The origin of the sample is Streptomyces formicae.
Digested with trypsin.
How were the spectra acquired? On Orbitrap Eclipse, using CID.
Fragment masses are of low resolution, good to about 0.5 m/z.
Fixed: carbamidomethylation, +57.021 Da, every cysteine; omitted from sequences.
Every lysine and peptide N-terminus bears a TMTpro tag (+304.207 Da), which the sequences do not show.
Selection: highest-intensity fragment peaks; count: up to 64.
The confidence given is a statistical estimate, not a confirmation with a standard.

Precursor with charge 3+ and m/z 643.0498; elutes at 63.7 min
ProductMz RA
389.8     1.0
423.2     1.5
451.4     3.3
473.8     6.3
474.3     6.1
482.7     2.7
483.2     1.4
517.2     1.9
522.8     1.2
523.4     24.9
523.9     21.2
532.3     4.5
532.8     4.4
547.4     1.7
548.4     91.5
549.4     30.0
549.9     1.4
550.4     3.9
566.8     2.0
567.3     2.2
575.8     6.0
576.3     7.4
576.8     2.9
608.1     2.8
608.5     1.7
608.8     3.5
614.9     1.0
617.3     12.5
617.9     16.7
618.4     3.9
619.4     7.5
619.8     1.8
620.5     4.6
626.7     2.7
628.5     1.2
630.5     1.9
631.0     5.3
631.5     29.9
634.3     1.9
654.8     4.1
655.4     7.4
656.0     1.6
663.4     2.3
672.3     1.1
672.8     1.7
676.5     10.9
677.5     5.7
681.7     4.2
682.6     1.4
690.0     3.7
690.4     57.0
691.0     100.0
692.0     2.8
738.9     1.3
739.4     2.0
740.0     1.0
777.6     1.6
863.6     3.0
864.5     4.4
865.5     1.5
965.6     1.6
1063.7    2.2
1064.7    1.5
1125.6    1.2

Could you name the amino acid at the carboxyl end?
Residue: lysine (K).

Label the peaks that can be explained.
mz,ion
451.4,y1 +K
548.4,y2 +P
619.4,y3 +A
676.5,y4 +G
864.5,y6 +ST
663.4,b4
863.6,b6 +TV
1063.7,b8 +TV
575.8,b9^2+ +S
654.8,b11^2+ +TG
690.4,b12^2+ +A
523.4,b8-H2O^2+
617.3,b10-H2O^2+
549.4,y2 M+1
677.5,y4 M+1
865.5,y6 M+1

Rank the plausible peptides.
GSTITVTVSTGAPK
P(correct): 99%

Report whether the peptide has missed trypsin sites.
Count: 0.